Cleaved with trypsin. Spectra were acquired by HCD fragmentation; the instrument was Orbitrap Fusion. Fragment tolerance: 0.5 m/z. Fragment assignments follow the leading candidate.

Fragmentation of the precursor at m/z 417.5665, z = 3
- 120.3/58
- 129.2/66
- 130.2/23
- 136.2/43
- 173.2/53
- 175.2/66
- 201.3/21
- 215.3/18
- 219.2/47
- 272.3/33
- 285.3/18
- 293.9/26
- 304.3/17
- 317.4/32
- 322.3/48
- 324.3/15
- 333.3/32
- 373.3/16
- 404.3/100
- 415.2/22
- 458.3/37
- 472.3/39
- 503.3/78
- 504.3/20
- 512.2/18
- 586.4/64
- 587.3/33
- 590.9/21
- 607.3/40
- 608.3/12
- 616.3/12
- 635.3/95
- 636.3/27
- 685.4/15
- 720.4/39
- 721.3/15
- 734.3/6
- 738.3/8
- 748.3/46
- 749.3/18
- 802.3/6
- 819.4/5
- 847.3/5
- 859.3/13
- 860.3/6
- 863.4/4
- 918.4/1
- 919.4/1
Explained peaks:
136.2 immonium Y
175.2 y1
333.3 y3
373.3 b3
404.3 y4
415.2 b7-H2O++
472.3 b4
503.3 y5
616.3 y6
635.3 b5
636.3 b5 iso1
748.3 b6
749.3 b6 iso1
847.3 b7
Proposed peptide: SREVYIVATGR
Confidence in the match: 0.99
Theoretical neutral mass: 1249.6779 Da; Intensity explained: 42%; Observed mass: 1249.678 Da